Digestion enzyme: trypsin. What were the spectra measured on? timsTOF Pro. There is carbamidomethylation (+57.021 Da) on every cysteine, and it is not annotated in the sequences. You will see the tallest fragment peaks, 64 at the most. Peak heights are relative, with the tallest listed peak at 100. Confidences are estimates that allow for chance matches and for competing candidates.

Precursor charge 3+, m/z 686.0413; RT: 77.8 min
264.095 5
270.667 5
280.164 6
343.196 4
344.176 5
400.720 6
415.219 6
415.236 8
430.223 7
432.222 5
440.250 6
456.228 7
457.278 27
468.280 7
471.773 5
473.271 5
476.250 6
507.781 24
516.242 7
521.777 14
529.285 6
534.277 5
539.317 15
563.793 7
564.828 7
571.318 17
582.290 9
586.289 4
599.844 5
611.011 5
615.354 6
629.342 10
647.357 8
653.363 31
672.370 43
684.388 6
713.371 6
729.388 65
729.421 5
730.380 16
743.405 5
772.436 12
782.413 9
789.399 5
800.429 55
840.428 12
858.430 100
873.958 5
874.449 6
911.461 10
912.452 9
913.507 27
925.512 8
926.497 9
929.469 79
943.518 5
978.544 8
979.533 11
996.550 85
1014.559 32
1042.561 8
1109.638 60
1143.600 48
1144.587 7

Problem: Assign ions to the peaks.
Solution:
ion	m/z
y8	858.430
b10-H2O	996.550
y9	929.469
y7	729.388
b11-H2O	1109.638
b8	800.429
y11	1143.600
y6	672.370
b10	1014.559
b7	653.363
b9	913.507
y4	457.278
y5	571.318
b6	539.317
y10^2+	521.777
a8	772.436
y8-H2O	840.428
y9-H2O	911.461
b8-H2O	782.413
y9-NH3	912.452
y10	1042.561
y11-NH3^2+	563.793
y9-H2O^2+	456.228
b5	468.280
y4-NH3	440.250
int(TLAE)	415.219
int(NFIT)	476.250
int(VANF)	432.222
y3-NH3	343.196

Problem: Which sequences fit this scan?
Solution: APVTVANFITLAEGTNPNVK [0.99]

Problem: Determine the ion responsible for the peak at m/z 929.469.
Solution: Ion y9 is the peak at m/z 929.469: the last 9 residues (AEGTNPNVK), charge 1+.

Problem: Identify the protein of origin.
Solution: peptidylprolyl isomerase (BKM63_12730, A0A1J7C6R6), residues 68 to 87; it is shared, with other genes numbering 2.

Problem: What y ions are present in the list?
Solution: y4, y5, y6, y7, y8, y9, y10 and y11.

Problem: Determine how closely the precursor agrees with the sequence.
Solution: The m/z calculates to 686.0406, so the error is +1.0 ppm.